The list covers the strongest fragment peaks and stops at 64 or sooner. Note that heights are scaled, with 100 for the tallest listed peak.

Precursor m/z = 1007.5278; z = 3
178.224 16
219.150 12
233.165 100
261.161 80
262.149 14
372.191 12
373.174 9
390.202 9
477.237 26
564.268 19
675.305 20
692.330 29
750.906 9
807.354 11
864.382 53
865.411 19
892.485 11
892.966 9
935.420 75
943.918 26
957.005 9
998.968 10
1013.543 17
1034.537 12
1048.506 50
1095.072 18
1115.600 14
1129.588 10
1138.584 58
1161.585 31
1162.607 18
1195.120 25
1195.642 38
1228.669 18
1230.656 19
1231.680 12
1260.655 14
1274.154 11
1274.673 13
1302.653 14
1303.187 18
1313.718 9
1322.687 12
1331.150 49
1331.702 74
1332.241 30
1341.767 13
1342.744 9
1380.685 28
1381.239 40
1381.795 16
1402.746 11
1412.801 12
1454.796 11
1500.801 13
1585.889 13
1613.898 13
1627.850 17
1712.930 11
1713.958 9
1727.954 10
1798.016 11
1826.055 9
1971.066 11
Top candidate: IFVGGSAISYLERPQAAVIIAGDQSSQDK
Estimated confidence: 0.99
PTMs: none; Monoisotopic mass: 3019.5615 Da; Share of listed intensity explained: 60%; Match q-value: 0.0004
Marked peaks: 233.165 = a2, 261.161 = b2, 372.191 = y3-H2O, 373.174 = y3-NH3, 390.202 = y3, 477.237 = y4, 564.268 = y5, 675.305 = y6-NH3, 692.330 = y6, 807.354 = y7, 864.382 = y8, 892.485 = y17++, 935.420 = y9, 957.005 = y18++, 1013.543 = y19++, 1048.506 = y10, 1095.072 = y20++, 1129.588 = y21-H2O++, 1138.584 = y21++, 1161.585 = y11, 1195.120 = y22++, 1230.656 = y23++, 1260.655 = y12, 1274.154 = y24++, 1302.653 = y25++, 1322.687 = y26-NH3++, 1331.702 = y13, 1402.746 = y14, 1627.850 = y16

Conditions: Origin (species): Pyropia haitanensis. Sample details: material: thalli; treatment: desiccation to 5% relative water content. The protease here was trypsin. Recorded with HCD fragmentation (instrument: Orbitrap Fusion Lumos).